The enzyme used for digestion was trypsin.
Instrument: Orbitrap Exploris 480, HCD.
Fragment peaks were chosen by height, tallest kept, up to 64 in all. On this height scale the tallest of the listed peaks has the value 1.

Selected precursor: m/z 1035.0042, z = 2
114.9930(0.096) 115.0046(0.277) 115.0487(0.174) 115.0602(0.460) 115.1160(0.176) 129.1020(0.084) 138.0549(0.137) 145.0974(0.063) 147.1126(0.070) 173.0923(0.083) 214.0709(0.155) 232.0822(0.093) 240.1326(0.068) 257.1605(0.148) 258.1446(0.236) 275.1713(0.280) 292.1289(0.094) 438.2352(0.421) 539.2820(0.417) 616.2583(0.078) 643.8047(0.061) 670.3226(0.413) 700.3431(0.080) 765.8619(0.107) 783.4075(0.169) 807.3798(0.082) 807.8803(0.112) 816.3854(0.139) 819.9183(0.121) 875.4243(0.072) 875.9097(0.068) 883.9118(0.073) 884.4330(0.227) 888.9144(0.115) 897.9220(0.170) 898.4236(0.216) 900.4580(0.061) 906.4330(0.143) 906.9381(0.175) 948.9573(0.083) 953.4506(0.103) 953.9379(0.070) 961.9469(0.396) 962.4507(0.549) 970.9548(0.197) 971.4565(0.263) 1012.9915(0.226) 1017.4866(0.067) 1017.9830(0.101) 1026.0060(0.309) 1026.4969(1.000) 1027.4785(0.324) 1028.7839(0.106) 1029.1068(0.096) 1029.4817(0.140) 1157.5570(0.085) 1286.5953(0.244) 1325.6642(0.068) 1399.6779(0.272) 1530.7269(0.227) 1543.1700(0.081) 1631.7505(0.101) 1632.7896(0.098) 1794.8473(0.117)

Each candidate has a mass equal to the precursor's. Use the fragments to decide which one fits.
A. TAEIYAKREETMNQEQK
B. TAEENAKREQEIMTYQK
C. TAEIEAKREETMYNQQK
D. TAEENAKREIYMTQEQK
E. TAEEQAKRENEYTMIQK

It's B: TAEENAKREQEIMTYQK.

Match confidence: 99%
Ion assignments: 129.1020 [y1-18]; 145.0974 [a2]; 147.1126 [y1]; 173.0923 [b2]; 257.1605 [y2-18]; 258.1446 [y2-17]; 275.1713 [y2]; 292.1289 [internal-YQ]; 438.2352 [y3]; 539.2820 [y4]; 616.2583 [b6]; 643.8047 [b11(2+)]; 670.3226 [y5]; 700.3431 [b12(2+)]; 765.8619 [b13(2+)]; 783.4075 [y6]; 807.3798 [b14-18(2+)]; 807.8803 [b14-17(2+)]; 816.3854 [b14(2+)]; 819.9183 [y13(2+)]; 875.4243 [y14-18(2+)]; 884.4330 [y14(2+)]; 888.9144 [b15-18(2+)]; 897.9220 [b15(2+)]; 898.4236 [b15(2+) iso1]; 900.4580 [b8]; 948.9573 [y15(2+)]; 961.9469 [b16(2+)]; 962.4507 [b16(2+) iso1]; 1026.0060 [prec-18(2+)]; 1026.4969 [prec-17(2+)]; 1029.4817 [b9]; 1157.5570 [b10]; 1286.5953 [b11]; 1325.6642 [y10]; 1399.6779 [b12]; 1530.7269 [b13]; 1631.7505 [b14]; 1794.8473 [b15]